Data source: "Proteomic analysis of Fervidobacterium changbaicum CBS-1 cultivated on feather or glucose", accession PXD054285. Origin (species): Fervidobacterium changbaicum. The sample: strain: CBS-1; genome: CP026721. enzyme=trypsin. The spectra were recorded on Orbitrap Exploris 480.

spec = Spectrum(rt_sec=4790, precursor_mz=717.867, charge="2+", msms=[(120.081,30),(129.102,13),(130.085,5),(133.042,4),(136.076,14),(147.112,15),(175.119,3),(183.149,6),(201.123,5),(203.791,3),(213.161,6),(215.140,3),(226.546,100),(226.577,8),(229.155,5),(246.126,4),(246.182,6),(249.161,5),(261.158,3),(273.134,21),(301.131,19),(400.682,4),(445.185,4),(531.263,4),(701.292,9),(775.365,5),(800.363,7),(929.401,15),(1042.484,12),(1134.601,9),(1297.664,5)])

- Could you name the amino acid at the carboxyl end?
  K, lysine.

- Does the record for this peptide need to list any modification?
  No modification to report.

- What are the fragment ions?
  147.112 -> y1, 246.182 -> y2, 1134.601 -> y10, 1297.664 -> y11, 301.131 -> b2, 701.292 -> b6, 800.363 -> b7, 400.682 -> b7(2+), 929.401 -> b8, 1042.484 -> b9, 129.102 -> y1-18, 130.085 -> y1-17, 229.155 -> y2-17, 273.134 -> a2, 261.158 -> internal-LF, 120.081 -> imm(F), 136.076 -> imm(Y)

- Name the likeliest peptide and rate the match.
  #1 HYADDVVELFVK | confident, 99%

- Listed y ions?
  y1, y2, y10 and y11.

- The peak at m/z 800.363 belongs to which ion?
  The ion b7 accounts for m/z 800.363: the first 7 residues (HYADDVV), charge 1+.